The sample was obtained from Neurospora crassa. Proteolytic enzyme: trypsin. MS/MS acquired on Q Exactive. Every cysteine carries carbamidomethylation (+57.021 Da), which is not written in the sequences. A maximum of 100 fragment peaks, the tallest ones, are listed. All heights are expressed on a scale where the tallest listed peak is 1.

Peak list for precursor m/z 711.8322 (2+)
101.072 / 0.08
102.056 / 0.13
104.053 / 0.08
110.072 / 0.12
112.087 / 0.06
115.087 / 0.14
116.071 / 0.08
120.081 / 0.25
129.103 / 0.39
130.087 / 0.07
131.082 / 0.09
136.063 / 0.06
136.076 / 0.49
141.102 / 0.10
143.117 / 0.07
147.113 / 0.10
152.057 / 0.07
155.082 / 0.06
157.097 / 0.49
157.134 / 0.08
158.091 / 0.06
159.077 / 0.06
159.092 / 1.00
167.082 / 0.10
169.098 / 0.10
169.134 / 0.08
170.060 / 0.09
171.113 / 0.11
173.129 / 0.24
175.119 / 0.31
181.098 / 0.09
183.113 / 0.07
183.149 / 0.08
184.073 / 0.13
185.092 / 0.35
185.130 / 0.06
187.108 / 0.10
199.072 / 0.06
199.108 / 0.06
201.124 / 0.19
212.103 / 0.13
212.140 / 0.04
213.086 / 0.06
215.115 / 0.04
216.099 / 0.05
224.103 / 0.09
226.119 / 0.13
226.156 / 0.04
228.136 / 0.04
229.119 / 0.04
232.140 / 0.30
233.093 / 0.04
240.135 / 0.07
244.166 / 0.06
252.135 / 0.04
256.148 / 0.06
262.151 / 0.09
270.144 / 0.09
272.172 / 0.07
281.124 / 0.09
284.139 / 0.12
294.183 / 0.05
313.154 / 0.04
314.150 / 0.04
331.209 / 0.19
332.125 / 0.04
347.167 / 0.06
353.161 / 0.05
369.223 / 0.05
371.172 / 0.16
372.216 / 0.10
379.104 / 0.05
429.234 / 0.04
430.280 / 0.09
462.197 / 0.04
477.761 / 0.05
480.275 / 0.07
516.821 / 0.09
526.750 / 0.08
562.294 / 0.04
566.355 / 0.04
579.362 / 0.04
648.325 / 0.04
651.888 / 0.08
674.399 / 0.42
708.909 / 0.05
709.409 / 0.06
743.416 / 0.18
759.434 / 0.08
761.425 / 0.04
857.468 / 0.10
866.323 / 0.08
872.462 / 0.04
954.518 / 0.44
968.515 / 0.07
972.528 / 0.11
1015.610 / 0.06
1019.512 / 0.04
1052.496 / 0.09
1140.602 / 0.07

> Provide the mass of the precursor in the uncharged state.
M = (m/z − 1.00728) × 2 = 1421.650 Da.

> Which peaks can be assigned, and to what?
Imm-R-NH3 112.087 | Imm-F 120.081 | a2 157.097 | y1-NH3 158.091 | Imm-W 159.092 | b2-H2O 167.082 | y1 175.119 | b2 185.092 | int PN 212.103 | y2-NH3 215.115 | y2 232.140 | int PW 284.139 | y3 331.209 | b3-H2O 353.161 | b3 371.172 | y7-H3PO4²⁺ 372.216 | int PNS(ph) 379.104 | y8-H3PO4²⁺ 429.234 | y4 430.280 | y9-H3PO4²⁺ 477.761 | y9²⁺ 526.750 | y6 674.399 | y7-H3PO4 743.416 | y8-H3PO4 857.468 | y9-H3PO4 954.518 | y9 1052.496 | y10-H3PO4 1140.602

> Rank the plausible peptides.
SPWPNS(ph)PFVVGR
How sure: 0.99